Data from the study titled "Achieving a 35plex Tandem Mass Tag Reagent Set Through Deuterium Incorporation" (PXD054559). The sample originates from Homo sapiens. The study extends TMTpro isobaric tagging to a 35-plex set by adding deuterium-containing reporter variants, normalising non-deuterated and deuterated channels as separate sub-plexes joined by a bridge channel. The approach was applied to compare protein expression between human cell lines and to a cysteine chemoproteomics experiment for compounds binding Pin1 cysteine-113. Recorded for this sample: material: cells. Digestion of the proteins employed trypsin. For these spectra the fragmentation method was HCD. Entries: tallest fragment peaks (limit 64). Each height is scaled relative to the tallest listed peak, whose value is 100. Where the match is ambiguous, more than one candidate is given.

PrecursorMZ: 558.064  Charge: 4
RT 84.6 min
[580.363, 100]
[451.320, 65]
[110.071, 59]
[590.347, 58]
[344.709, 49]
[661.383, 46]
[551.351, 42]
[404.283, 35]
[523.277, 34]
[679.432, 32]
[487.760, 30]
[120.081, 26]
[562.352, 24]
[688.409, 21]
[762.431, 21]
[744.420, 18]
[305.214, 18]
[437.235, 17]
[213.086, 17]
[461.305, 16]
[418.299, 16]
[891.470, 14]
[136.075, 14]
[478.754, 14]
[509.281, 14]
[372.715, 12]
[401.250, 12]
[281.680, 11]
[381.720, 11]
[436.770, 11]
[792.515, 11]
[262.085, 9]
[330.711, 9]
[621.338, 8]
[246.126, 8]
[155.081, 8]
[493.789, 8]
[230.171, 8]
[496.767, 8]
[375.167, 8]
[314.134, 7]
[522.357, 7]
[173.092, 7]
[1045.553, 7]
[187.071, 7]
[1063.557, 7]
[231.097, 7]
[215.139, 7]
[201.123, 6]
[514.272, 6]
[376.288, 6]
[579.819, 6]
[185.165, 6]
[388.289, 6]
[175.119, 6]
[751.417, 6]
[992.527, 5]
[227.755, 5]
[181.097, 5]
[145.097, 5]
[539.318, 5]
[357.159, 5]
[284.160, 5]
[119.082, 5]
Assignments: 580.363 is y2, 451.320 is y1, 590.347 is b3, 661.383 is b4, 404.283 is b1, 679.432 is y3, 562.352 is a3, 762.431 is b5, 744.420 is b5-H2O, 305.214 is whole tag, 213.086 is internal TE-H2O, 461.305 is b2, 891.470 is b6, 281.680 is y2-H2O 2+, 792.515 is y4, 262.085 is internal TC[Carbamidomethyl], 155.081 is internal AT-H2O, 375.167 is internal LTC[Carbamidomethyl], 173.092 is internal AT, 1045.553 is b8-H2O, 187.071 is internal GE, 1063.557 is b8, 231.097 is internal TE, 215.139 is internal LT, 376.288 is a1, 992.527 is b7, 145.097 is internal AT-CO, 357.159 is internal LTC[Carbamidomethyl]-H2O
Proposed peptide: [TMTpro]-VGEATETALTC[Carbamidomethyl]LVEK[TMTpro], 99%
PTMs: a TMTpro tag on the N-terminus, carbamidomethylation on C11 and a TMTpro tag on K15; Molecular formula: C84[13C]14H167N19[15N]4O32S; Monoisotopic mass: 2228.2219 Da; Intensity explained: 53%; Cleavages seen: 12 of 14; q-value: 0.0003; Measured neutral mass: 2228.227 Da